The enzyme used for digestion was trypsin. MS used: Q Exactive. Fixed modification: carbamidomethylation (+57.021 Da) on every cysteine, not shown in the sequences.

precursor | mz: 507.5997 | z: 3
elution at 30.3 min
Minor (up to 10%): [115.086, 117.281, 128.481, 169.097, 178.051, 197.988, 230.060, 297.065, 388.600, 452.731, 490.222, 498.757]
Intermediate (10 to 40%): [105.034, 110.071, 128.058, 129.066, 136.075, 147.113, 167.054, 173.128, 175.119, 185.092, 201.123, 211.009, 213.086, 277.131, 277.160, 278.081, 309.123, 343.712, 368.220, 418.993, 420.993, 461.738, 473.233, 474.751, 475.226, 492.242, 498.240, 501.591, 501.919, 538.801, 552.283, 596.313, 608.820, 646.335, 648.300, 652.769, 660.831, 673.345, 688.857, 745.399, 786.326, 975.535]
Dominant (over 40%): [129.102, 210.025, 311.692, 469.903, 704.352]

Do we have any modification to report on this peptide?
No modification to report.

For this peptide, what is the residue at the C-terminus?
R, that is, arginine.

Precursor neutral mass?
A neutral mass of 1519.777 Da follows from (m/z − 1.00728) × 3.

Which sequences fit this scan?
ISEDKNPDYRKR
Chance of being right: 99%
Lower-ranked matches: -

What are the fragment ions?
175.119 y1, 311.692 y4^2, 474.751 y7^2, 538.801 y8^2, 596.313 y9^2, 660.831 y10^2, 704.352 y11^2, 469.903 y11^3, 201.123 b2, 173.128 a2, 501.591 parent-H2O^3, 501.919 parent-NH3^3, 136.075 imm. Y